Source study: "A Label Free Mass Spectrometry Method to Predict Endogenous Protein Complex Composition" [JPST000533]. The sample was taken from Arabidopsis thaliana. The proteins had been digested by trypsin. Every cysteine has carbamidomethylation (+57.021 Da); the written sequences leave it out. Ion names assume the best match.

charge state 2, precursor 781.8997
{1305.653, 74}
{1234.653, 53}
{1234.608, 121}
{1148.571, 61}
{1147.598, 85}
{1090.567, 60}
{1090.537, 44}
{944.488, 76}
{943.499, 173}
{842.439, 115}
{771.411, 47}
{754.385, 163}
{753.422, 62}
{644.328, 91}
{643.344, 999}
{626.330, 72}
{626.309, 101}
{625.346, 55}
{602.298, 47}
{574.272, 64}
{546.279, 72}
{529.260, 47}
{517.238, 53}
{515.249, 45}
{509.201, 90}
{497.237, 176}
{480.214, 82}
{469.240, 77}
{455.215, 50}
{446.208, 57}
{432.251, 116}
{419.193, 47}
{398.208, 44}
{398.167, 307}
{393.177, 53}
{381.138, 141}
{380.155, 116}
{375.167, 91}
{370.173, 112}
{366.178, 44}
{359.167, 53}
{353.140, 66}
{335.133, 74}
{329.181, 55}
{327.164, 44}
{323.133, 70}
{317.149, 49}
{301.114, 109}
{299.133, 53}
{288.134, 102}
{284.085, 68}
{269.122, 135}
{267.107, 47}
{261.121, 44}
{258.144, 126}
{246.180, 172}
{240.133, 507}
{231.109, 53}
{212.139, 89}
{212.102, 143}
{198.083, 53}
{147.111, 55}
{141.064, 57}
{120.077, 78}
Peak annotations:
- 147.111: y1+
- 246.180: y2+
- 432.251: y4+
- 546.279: y5+
- 643.344: y6+
- 771.411: y7+
- 842.439: y8+
- 943.499: y9+
- 1090.567: y10+
- 1234.608: y12+
- 1305.653: y13+
- 258.144: b3+
- 329.181: b4+
- 529.260: y5-NH3+
- 626.309: y6-NH3+
- 754.385: y7-NH3+
- 644.328: y13-H2O++
- 141.064: b2-H2O+
- 240.133: b3-H2O+
- 398.208: b5-H2O+
- 602.298: b7-H2O+
- 212.102: int(PN)
- 301.114: int(NGE)
- 393.177: int(SGFT)
- 398.167: int(PNGE)
- 497.237: int(PNGEV)
Possible sequences: {"GTVASGFTAQPNGEVK": "99%"}
Modifications: none
Calculated mass: 1561.7736 Da
Precursor mass error: +7.2 ppm
Bond coverage: 11 of 15
Neutral mass: 1561.785 Da
Stretches of unproven order: G1-V3, S5-G6, G13-E14